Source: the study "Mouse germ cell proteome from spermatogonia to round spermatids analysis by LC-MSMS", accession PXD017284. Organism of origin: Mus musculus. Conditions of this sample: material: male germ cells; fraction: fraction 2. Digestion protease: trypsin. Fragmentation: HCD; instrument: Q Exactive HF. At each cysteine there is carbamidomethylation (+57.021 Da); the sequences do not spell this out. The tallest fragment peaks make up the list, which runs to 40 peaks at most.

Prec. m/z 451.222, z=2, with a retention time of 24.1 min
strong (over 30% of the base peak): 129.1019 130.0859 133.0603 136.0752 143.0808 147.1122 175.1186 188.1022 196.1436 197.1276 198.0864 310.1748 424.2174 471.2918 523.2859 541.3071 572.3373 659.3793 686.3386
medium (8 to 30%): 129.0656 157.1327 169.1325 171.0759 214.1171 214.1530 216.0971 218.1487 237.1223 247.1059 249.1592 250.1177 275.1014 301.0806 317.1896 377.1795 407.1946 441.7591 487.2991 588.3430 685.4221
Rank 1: NTYVNYK
Match confidence: 99%
Also possible: none
Modified residues: none
Chemical formula: C41H60N10O13
Calculated monoisotopic mass: 900.4341 Da
Explained intensity: 38%
Backbone bonds with an ion: 5 of 6
Protein match: 40S small subunit processome assembly factor 1 (Fsaf1, Q8CIL4)
Location: 193-199
Protein's organism: Mus musculus
Ions assigned: 129.1019 y1-H2O | 130.0859 y1-NH3 | 136.0752 Imm-Y | 147.1122 y1 | 188.1022 a2 | 198.0864 b2-H2O | 216.0971 b2 | 310.1748 y2 | 377.1795 int YVN | 407.1946 y3-NH3 | 424.2174 y3 | 523.2859 y4